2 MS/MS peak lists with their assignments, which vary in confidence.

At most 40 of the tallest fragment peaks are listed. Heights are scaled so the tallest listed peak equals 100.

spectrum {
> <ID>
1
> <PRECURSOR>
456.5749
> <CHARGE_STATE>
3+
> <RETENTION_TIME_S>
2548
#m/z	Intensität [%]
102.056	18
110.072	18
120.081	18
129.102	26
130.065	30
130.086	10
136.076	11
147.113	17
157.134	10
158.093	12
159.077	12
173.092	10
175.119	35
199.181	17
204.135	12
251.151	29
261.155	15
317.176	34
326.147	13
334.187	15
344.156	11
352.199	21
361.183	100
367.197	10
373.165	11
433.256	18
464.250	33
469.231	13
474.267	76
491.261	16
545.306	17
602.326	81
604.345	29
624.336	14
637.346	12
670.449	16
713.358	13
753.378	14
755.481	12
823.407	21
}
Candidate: IHTVWEGAIGER, confident, 99%
Modified residues: none
Backbone bonds with an ion: 8 of 11
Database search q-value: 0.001
Measured neutral mass: 1366.703 Da
Ions assigned: immonium E at 102.056, immonium H at 110.072, y1-NH3 at 158.093, y1 at 175.119, b2 at 251.151, b3-H2O at 334.187, y3-NH3 at 344.156, b3 at 352.199, y3 at 361.183, b4-H2O at 433.256, y4 at 474.267, y5 at 545.306, y6 at 602.326, b5 at 637.346, y7-H2O at 713.358, b7 at 823.407

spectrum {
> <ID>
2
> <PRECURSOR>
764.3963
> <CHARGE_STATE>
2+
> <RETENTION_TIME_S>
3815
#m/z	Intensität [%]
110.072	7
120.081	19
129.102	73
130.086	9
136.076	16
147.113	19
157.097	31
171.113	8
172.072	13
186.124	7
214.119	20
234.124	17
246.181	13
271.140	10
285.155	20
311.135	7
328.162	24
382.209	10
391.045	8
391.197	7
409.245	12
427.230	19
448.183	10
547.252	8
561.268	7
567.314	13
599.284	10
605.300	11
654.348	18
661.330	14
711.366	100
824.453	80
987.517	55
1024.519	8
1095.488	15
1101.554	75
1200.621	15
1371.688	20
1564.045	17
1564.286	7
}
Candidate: (carb)-IGNVNYLGSGTYVK, leaning, 80%
Measured neutral mass: 1526.778 Da
Ions assigned: a1 at 129.102, y1-NH3 at 130.086, immonium Y at 136.076, y1 at 147.113, b1 at 157.097, internal-LG at 171.113, internal-GN at 172.072, a2 at 186.124, b2 at 214.119, y2 at 246.181, internal-GNV at 271.140, b3-NH3 at 311.135, b3 at 328.162, internal-NYL at 391.197, y3 at 409.245, b4 at 427.230, y5 at 567.314, y6 at 654.348, y7 at 711.366, y8 at 824.453, y9 at 987.517, y10 at 1101.554, y11 at 1200.621, y13 at 1371.688

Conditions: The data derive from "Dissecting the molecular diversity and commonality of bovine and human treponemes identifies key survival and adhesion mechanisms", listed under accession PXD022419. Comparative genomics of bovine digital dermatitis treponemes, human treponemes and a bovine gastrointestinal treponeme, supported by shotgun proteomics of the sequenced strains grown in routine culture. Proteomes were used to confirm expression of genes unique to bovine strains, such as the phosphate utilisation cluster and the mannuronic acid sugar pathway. The sample: organism: Treponema phagedenis; material: cell pellet. Protease: trypsin. Measurements were performed with Q Exactive as the instrument.